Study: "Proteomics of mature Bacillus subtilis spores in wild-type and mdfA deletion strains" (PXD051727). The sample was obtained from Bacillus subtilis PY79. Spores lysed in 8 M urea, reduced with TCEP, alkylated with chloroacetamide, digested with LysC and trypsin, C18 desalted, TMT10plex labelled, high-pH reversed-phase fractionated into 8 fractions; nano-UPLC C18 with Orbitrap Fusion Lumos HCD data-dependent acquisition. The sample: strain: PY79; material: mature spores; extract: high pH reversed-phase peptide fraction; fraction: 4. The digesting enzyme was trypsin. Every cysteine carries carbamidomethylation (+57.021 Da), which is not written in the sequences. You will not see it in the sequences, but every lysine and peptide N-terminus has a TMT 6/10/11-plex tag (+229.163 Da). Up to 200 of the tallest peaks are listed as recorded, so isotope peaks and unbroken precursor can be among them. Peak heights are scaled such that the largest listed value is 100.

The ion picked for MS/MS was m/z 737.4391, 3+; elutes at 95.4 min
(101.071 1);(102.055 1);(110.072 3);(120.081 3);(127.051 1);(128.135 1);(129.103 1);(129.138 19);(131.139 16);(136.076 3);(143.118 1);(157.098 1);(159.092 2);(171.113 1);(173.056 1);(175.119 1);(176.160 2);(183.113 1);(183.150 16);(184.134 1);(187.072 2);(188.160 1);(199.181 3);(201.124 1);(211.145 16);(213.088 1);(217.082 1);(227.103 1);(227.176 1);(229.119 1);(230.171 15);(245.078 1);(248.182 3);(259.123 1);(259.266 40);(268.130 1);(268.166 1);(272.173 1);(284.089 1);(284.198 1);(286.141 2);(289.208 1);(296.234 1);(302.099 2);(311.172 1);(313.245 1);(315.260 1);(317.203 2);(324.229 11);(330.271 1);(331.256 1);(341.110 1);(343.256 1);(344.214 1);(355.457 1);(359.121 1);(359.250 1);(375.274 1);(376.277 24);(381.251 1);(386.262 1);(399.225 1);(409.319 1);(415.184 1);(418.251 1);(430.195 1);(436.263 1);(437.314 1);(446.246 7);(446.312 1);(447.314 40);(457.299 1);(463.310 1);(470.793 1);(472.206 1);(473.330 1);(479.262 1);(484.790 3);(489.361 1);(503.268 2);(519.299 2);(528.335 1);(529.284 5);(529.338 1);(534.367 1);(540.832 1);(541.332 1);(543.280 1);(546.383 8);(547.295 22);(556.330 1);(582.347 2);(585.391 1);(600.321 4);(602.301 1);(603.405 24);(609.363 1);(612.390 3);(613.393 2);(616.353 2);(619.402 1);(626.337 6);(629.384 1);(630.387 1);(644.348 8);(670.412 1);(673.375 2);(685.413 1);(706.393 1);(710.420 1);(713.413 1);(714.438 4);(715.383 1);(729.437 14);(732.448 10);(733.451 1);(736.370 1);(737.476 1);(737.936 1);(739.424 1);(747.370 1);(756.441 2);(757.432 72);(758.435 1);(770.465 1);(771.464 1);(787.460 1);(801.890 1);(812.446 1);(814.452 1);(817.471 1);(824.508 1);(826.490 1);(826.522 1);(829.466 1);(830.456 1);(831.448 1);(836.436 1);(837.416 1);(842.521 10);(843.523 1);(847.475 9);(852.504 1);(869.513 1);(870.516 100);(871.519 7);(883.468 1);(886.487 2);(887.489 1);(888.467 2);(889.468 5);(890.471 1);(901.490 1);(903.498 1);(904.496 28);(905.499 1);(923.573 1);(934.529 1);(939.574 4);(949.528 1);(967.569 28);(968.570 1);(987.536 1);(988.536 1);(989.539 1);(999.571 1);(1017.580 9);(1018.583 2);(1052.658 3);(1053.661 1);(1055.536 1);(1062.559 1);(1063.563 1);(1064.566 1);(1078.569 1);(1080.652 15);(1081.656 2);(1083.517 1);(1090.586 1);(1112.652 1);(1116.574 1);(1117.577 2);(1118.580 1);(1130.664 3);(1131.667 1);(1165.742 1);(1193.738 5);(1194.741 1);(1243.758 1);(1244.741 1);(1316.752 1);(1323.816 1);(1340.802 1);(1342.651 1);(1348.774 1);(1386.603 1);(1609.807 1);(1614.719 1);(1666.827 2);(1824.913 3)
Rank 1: SETPILPILIGDEGVAK 99%
Chemical formula: C95[13C]8H174N20[15N]2O30 | Monoisotopic mass: 2209.2975 Da | Mass error: -0.9 ppm | Matched intensity: 81% | Source protein: 8-amino-7-oxononanoate synthase 1 (kbl, O31777) | Precursor neutral mass: 2209.295 Da
Peaks accounted for: y1+ 376.277, y2+ 447.314, y3+ 546.383, y4+ 603.405, y5+ 732.448, y6+ 847.475, y7+ 904.496, y8+ 1017.580, y9+ 1130.664, y10+ 1243.758, y11+ 1340.802, b1+ 317.203, b2+ 446.246, b3+ 547.295, b4+ 644.348, b5+ 757.432, b6+ 870.516, b7+ 967.569, b8+ 1080.652, b9+ 1193.738, y1-NH3+ 359.250, y4-H2O+ 585.391, y5-H2O+ 714.438, y6-H2O+ 829.466, y6-NH3+ 830.456, y7-H2O+ 886.487, y8-H2O+ 999.571, y9-H2O+ 1112.652, b3-H2O+ 529.284, b4-H2O+ 626.337, b5-H2O+ 739.424, b6-H2O+ 852.504, a1+ 289.208, a2+ 418.251, a3+ 519.299, a4+ 616.353, a5+ 729.437, a6+ 842.521, a7+ 939.574, a8+ 1052.658, a9+ 1165.742, int GV-CO 129.103, int IG-CO 143.118, int GV 157.098, int IG 171.113, int GD 173.056, int PI-CO 183.150, int EG 187.072, int IL-CO 199.181, int PI 211.145, int DE-CO 217.082, int IL 227.176, int DE 245.078, int GDE-H2O 284.089, int LIG 284.198, int IGD 286.141, int GDE 302.099, int PIL 324.229, int GDEG 359.121, int LIGD 399.225, int IGDE 415.184, int ILPI 437.314, int PILPI 534.367, int PILIGD 609.363, E immonium 102.055, whole tag 230.171, tag reporter 128.135, tag reporter 129.138, tag reporter 131.139, y5+ isotope 733.451, b5+ isotope 758.435, a6+ isotope 843.523, b6+ isotope 871.519, y7-H2O+ isotope 887.489, y7+ isotope 905.499, b7+ isotope 968.570, y8+ isotope 1018.583, a8+ isotope 1053.661, b8+ isotope 1081.656, y9+ isotope 1131.667, b9+ isotope 1194.741